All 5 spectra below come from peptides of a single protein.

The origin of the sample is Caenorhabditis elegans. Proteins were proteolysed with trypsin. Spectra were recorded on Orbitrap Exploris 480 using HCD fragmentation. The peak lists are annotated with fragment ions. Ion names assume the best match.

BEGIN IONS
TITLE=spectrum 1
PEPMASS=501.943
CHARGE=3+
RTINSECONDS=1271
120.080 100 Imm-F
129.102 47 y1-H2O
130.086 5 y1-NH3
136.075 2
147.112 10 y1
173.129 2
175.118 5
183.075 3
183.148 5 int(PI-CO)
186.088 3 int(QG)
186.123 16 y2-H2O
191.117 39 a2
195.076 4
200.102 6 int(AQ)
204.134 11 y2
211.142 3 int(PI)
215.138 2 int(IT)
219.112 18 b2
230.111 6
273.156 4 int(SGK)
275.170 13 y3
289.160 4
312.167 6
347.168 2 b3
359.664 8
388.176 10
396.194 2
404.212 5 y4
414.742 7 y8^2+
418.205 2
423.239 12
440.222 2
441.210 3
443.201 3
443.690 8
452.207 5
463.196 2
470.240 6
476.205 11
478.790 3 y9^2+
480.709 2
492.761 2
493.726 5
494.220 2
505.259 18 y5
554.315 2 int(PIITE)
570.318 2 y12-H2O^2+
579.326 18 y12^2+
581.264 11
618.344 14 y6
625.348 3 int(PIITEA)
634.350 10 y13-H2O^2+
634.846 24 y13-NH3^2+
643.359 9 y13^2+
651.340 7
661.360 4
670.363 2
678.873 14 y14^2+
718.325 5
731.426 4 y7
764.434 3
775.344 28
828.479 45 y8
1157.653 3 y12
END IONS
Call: FAQGSGKPIITEAGK (very strong)

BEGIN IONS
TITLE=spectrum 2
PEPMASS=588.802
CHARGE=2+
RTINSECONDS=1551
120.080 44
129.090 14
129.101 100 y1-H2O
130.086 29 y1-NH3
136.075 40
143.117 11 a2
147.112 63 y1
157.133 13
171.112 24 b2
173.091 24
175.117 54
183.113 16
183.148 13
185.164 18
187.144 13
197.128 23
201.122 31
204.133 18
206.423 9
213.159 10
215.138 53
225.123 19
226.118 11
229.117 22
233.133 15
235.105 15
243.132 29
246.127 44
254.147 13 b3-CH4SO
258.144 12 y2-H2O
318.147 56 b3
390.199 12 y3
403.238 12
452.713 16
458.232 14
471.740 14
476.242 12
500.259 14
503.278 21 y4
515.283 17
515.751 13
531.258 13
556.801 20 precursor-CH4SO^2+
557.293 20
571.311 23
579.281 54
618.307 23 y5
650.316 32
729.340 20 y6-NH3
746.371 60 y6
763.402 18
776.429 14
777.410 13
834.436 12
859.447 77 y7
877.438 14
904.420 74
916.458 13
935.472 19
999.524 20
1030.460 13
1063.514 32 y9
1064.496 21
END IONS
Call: LGM[+15.9949]IQDLNEK (very strong)

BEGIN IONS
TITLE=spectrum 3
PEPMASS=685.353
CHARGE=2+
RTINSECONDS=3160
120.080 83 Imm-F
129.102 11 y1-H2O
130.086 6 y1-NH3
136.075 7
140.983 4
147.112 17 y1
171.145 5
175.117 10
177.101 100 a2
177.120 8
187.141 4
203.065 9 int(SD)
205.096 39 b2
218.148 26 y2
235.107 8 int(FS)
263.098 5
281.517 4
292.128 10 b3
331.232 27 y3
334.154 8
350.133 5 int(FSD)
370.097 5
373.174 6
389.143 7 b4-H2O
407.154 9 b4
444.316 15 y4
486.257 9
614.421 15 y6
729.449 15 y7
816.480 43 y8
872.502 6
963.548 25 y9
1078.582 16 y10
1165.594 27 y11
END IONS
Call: GFSDFSDGLILAK (very strong)

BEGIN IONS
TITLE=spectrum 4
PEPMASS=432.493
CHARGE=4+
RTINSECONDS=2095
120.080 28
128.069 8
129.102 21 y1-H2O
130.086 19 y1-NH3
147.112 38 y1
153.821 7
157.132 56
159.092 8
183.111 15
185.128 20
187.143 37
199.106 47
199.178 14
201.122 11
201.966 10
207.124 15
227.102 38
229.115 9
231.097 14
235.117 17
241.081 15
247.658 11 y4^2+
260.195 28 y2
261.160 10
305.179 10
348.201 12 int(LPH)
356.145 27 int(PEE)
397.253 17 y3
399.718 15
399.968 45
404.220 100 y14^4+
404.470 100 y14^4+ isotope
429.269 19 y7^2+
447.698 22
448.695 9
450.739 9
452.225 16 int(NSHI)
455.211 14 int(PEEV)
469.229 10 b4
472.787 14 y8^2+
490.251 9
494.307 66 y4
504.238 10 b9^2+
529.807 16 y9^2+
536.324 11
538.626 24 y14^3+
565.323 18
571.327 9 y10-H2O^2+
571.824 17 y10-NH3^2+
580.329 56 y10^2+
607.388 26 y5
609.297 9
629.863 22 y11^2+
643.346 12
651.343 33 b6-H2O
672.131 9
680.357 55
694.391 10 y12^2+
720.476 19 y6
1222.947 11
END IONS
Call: IPEEVTNSHILPHLK (very strong)

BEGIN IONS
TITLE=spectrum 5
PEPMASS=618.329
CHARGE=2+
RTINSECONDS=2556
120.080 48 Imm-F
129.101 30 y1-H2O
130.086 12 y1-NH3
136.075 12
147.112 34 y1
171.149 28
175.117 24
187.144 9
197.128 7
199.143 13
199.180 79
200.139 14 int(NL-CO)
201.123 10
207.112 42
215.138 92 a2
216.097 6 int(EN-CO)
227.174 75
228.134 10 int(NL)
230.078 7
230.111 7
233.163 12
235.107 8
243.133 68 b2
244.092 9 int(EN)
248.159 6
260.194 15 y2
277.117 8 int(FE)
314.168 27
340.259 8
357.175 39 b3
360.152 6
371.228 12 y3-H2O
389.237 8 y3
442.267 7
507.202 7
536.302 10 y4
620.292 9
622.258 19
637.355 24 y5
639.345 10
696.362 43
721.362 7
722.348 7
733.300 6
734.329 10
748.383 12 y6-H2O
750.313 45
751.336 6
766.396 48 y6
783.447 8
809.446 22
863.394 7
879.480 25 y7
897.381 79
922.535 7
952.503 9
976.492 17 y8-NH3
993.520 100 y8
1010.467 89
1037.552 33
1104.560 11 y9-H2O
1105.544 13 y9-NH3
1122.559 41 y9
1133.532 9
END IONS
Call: IENLETFEIK (very strong)

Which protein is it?
Calponin-homology (CH) domain-containing protein (aspm-1, O17666).

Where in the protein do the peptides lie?
FAQGSGKPIITEAGK (249-263), GFSDFSDGLILAK (352-364), LGMIQDLNEK (551-560), IENLETFEIK (798-807), IPEEVTNSHILPHLK (1096-1110).

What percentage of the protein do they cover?
The sequence coverage is 63 of 1186 residues, equal to 5%.